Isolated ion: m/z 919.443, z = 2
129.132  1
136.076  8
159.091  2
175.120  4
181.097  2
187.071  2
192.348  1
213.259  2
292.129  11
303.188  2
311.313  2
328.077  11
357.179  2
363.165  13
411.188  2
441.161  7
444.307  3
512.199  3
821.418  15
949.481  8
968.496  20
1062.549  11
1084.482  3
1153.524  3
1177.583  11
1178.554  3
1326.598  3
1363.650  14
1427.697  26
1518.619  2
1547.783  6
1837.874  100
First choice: [-17.0265]-QLADSGLSDFDFDRIR - good
Modifications: cyclisation to pyroglutamate on the N-terminus
Chemical formula: C80H120N22O28
Explained intensity: 52%
Cleavages seen: 4 of 15
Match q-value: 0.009
Protein match: Prominin-like protein (LOC113494864, A0A7E5VLF8)
Position in protein: 622-637
Explained peaks: 175.120 (y1); 444.307 (y3); 968.496 (y7); 1427.697 (y12); 411.188 (b4); 1153.524 (y9-NH3); 1837.874 (p)

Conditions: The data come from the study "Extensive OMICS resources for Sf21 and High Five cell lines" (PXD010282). The study covers Spodoptera frugiperda and Trichoplusia ni. Sample conditions: strain: High Five; material: cells; extract: tryptic peptides, high pH reversed-phase prefractionated; method: MaxQuant Andromeda peak list, HCD FTMS. The enzyme used for digestion was trypsin. Fragments with a clear isotope pattern were recalculated as singly charged ions.